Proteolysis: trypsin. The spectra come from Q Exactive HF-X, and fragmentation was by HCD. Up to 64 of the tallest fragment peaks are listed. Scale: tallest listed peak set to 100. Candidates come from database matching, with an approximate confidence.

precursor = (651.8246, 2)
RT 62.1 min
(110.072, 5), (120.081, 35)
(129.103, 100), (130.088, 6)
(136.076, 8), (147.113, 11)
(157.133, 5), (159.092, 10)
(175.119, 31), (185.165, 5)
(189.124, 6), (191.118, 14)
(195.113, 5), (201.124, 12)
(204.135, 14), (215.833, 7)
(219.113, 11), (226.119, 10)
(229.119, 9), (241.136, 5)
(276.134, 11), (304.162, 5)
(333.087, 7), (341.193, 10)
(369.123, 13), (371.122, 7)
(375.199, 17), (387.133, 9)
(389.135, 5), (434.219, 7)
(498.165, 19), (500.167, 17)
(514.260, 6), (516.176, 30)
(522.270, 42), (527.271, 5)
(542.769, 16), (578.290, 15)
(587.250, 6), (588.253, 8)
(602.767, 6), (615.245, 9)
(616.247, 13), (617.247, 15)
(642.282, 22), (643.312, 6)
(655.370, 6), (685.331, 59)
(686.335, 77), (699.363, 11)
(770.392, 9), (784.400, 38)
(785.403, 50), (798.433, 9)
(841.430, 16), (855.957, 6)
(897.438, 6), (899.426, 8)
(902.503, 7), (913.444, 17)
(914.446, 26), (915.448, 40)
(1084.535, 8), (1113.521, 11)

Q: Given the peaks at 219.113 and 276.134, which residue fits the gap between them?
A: The observed gap, 57.021, agrees with the residue mass of glycine (G), 57.021.

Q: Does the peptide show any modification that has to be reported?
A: None.

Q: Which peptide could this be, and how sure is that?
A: FAGWADKWHGK (almost certain)

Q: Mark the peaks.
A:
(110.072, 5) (Imm-H), (120.081, 35) (Imm-F)
(129.103, 100) (y1-H2O), (130.088, 6) (y1-NH3)
(136.076, 8) (n/a), (147.113, 11) (y1)
(157.133, 5) (n/a), (159.092, 10) (Imm-W)
(175.119, 31) (n/a), (185.165, 5) (n/a)
(189.124, 6) (n/a), (191.118, 14) (a2)
(195.113, 5) (n/a), (201.124, 12) (n/a)
(204.135, 14) (y2), (215.833, 7) (n/a)
(219.113, 11) (b2), (226.119, 10) (n/a)
(229.119, 9) (n/a), (241.136, 5) (n/a)
(276.134, 11) (b3), (304.162, 5) (n/a)
(333.087, 7) (n/a), (341.193, 10) (y3)
(369.123, 13) (n/a), (371.122, 7) (n/a)
(375.199, 17) (n/a), (387.133, 9) (n/a)
(389.135, 5) (n/a), (434.219, 7) (n/a)
(498.165, 19) (n/a), (500.167, 17) (n/a)
(514.260, 6) (y8^2), (516.176, 30) (n/a)
(522.270, 42) (n/a), (527.271, 5) (y4)
(542.769, 16) (y9^2), (578.290, 15) (y10^2)
(587.250, 6) (n/a), (588.253, 8) (n/a)
(602.767, 6) (n/a), (615.245, 9) (n/a)
(616.247, 13) (n/a), (617.247, 15) (n/a)
(642.282, 22) (n/a), (643.312, 6) (parent-NH3^2)
(655.370, 6) (y5), (685.331, 59) (n/a)
(686.335, 77) (n/a), (699.363, 11) (n/a)
(770.392, 9) (y6), (784.400, 38) (n/a)
(785.403, 50) (n/a), (798.433, 9) (n/a)
(841.430, 16) (y7), (855.957, 6) (n/a)
(897.438, 6) (n/a), (899.426, 8) (n/a)
(902.503, 7) (n/a), (913.444, 17) (n/a)
(914.446, 26) (n/a), (915.448, 40) (n/a)
(1084.535, 8) (y9), (1113.521, 11) (n/a)

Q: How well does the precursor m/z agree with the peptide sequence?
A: By calculation the m/z is 651.8225, which means an error of +3.2 ppm.